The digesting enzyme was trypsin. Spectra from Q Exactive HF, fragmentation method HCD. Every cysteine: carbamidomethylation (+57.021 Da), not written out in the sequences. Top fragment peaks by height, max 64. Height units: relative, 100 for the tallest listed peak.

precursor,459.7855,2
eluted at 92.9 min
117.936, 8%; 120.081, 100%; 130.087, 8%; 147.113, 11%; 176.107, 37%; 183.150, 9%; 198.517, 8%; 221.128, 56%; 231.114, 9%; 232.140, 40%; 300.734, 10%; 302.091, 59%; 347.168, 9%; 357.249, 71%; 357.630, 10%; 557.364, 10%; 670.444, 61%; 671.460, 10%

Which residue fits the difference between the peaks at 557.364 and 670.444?
A gap of 113.080 fits leucine or isoleucine (L/I), residue mass 113.084.

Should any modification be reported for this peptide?
No.

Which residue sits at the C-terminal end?
K, lysine.

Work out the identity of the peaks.
147.113 = y1; 357.249 = y3; 557.364 = y5; 670.444 = y6; 130.087 = y1-NH3; 231.114 = b2-H2O; 221.128 = a2; 120.081 = imm(F)

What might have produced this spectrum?
- FTLSIPLK [95%]

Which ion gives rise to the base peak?
m/z 120.081 is identified as imm(F), representing the immonium ion of phenylalanine.

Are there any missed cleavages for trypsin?
No, none.

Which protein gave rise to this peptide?
DUF2140 domain-containing protein (BSQ49_06320, A0A3Q8CKB5, Liquorilactobacillus hordei), residues 200 to 207.